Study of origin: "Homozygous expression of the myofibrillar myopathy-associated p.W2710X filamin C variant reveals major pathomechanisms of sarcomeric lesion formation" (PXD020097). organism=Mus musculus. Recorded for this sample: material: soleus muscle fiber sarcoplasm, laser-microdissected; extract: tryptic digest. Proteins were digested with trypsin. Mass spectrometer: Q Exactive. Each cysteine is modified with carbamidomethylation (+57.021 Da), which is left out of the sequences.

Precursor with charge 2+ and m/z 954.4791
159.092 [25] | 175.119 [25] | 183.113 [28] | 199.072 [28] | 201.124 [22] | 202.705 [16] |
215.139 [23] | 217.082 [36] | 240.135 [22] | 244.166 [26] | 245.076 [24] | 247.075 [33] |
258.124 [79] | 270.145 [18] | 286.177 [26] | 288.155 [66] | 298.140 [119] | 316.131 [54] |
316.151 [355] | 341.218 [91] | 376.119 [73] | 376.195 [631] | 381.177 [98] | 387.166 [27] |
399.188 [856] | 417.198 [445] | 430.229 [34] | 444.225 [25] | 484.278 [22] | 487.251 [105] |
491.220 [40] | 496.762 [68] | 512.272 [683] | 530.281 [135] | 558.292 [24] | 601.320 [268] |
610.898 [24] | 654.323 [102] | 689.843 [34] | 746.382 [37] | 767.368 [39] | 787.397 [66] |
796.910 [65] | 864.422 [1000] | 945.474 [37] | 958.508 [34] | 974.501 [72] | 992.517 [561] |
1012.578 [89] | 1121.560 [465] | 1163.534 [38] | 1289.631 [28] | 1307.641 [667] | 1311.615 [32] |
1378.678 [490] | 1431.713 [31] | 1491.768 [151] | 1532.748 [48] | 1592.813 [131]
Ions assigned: 175.119 -> y1 +R; 376.195 -> y4 +GGS; 491.220 -> y5 +D; 767.368 -> y7 +LY; 864.422 -> y8 +P; 992.517 -> y9 +K; 496.762 -> y9++; 1121.560 -> y10 +E; 1307.641 -> y11 +W; 654.323 -> y11++; 1378.678 -> y12 +A; 689.843 -> y12++; 1491.768 -> y13 +L; 746.382 -> y13++; 1592.813 -> y14 +T; 796.910 -> y14++; 217.082 -> b2 +[Formyl]-ST; 316.151 -> b3 +V; 417.198 -> b4 +T; 530.281 -> b5 +L; 601.320 -> b6 +A; 787.397 -> b7 +W; 974.501 -> y9-H2O; 1289.631 -> y11-H2O; 199.072 -> b2-H2O; 298.140 -> b3-H2O; 399.188 -> b4-H2O; 512.272 -> b5-H2O; 288.155 -> a3; 945.474 -> precursor-H2O++; 183.113 -> internal TV-H2O; 201.124 -> internal TV; 215.139 -> internal TL; 258.124 -> internal AW; 286.177 -> internal TLA; 316.131 -> internal WE; 387.166 -> internal AWE; 444.225 -> internal WEK; 159.092 -> W immonium
Potential peptides:
1. [Formyl]-STVTLAWEKPLYDGGSR	likely